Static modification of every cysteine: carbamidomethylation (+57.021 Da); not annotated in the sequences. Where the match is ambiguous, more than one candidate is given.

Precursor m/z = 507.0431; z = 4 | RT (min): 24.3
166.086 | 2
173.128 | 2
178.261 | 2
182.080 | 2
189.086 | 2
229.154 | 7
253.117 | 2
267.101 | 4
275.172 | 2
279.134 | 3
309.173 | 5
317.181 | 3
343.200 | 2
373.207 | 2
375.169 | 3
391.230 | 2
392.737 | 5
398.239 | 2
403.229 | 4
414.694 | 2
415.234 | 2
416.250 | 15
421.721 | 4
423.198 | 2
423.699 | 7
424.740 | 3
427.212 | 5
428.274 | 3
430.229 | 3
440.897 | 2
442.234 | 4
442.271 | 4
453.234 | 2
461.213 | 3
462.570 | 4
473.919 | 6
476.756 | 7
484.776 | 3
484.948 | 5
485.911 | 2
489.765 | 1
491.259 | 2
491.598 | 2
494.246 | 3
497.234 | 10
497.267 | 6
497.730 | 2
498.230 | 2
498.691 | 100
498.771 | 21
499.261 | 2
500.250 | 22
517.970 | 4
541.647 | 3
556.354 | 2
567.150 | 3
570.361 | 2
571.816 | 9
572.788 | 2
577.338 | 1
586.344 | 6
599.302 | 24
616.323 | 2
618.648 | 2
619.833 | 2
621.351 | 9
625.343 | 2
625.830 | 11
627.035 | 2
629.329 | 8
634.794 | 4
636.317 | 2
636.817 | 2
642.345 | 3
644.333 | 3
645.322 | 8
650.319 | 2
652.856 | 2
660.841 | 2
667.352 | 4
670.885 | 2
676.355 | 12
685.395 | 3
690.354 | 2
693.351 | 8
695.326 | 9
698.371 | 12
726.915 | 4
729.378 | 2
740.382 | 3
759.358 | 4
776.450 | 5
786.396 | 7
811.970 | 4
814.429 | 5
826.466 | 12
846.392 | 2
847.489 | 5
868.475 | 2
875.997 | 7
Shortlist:
1. SARLKEVVGVRAADVAAGKQ: 99%
Elemental formula: C86H153N29O27 | Monoisotopic mass: 2024.1491 Da | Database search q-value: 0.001 | Protein: Uncharacterized protein (CHLRE_17g734450v5, A8IW44) | Taxon: Chlamydomonas reinhardtii | Observed mass: 2024.143 Da | Cleavage: one end was not made by the enzyme
Interpreted peaks: y2 275.172, b6++ 343.200, b7++ 392.737, y4 403.229, b8++ 442.271, b14+++ 484.948, b15+++ 517.970, b16+++ 541.647, b5 556.354, y12++ 571.816, y13++ 621.351, b19+++ 627.035, y14++ 670.885, b6 685.395, b14++ 726.915, b15++ 776.450, b16++ 811.970, b17++ 847.489, b18++ 875.997

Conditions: This one is from Chlamydomonas reinhardtii. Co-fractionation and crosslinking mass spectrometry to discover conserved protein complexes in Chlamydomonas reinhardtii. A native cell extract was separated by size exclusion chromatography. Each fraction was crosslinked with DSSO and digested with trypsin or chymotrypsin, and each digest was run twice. Experimental condition: run type: fraction series; strain: UTEX 90; material: whole-cell native extract; treatment: DSSO crosslinking (0.5 mM, 1 hour); extract: size exclusion chromatography fraction of native extract; fraction: SEC fraction 10. The peptides come from proteins digested with chymotrypsin. The spectra come from Orbitrap Fusion Lumos, and fragmentation was by CID.